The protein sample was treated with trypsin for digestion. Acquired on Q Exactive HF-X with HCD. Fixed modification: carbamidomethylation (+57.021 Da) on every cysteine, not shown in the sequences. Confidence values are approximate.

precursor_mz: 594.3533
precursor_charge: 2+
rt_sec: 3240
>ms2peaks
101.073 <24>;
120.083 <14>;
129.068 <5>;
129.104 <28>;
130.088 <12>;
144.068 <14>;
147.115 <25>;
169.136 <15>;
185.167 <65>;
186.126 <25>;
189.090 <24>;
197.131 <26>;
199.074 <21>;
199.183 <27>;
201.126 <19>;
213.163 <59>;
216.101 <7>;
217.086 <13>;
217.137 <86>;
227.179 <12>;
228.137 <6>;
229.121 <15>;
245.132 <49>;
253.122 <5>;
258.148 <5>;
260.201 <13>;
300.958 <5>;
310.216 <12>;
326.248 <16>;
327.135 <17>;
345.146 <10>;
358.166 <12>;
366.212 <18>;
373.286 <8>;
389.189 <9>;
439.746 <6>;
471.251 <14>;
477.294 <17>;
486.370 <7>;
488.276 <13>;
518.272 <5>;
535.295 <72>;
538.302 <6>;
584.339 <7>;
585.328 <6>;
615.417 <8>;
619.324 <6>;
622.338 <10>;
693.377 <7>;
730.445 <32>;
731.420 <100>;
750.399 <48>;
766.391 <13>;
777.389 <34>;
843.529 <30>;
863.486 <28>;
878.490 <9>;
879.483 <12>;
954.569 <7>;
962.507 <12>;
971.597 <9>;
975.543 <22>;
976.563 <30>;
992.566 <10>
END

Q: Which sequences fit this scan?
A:
- VLPFPVPYQK: very strong, 99%

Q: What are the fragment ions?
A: 731.420 y6, 535.295 y4, 185.167 a2, 213.163 b2, 129.104 y1-H2O, 147.115 y1, 101.073 Imm-Q, 975.543 y8, 366.212 y6++, 120.083 Imm-F, 488.276 y8++, 310.216 b3, 130.088 y1-NH3, 389.189 internal PYQ, 878.490 y7, 439.746 y7++, 258.148 y2-NH3, 518.272 y4-NH3
Further peaks fit a co-eluting peptide: DTQIDELLIK, charge 2, m/z 594.34; its peaks: 217.086 b2, 260.201 y2, 345.146 b3, 373.286 y3, 486.370 y4, 615.417 y5, 730.445 y6, 843.529 y7, 971.597 y8